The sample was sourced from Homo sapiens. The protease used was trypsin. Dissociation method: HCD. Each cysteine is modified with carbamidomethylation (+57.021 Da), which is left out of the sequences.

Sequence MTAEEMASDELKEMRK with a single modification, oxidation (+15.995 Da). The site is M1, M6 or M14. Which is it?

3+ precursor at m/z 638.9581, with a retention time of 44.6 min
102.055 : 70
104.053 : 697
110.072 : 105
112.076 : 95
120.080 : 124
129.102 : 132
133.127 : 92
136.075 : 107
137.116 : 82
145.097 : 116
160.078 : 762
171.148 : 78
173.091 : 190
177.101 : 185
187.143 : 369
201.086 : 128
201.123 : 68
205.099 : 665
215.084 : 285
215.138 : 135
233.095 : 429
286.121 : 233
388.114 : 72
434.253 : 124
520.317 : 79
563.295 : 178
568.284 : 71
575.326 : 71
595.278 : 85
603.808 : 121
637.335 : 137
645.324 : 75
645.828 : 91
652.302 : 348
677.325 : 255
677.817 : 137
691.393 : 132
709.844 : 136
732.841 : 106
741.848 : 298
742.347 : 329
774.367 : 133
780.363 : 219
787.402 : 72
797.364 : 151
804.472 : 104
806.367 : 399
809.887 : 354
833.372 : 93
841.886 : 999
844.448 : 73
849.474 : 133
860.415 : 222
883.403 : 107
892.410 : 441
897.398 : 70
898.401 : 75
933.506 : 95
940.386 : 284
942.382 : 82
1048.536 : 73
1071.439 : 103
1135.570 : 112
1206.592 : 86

Result: site M6, MTAEEM[+15.9949]ASDELKEMRK. For b2 at 233.095, y14++ at 841.886 and y15++ at 892.410, M6 gives a match and placement on M1 gives none. The ion evidence from y3 at 434.253, y4 at 563.295 and y5 at 691.393 matches a modified M6 and not a modification on M14.

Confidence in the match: high, 99%
Fragment matches:
Imm-E: 102.055
Imm-M: 104.053
y1-H2O: 129.102
int TA-CO: 145.097
int TA: 173.091
int AE: 201.086
a2: 205.099
b2-H2O: 215.084
b2: 233.095
b3-H2O: 286.121
y3: 434.253
y4: 563.295
y9++: 568.284
y15+++: 595.278
y10++: 603.808
y11-CH4SO++: 645.324
y11-CH4SO++ iso1: 645.828
y11++: 677.325
y5: 691.393
y12-CH4SO++: 709.844
y12-H2O++: 732.841
y12++: 741.848
y12++ iso1: 742.347
y13-CH4SO++: 774.367
y13-H2O++: 797.364
y6: 804.472
y13++: 806.367
y14-CH4SO++: 809.887
y14-NH3++: 833.372
y14++: 841.886
y15-CH4SO++: 860.415
y15-H2O++: 883.403
y15++: 892.410
y7: 933.506
y8: 1048.536
y9: 1135.570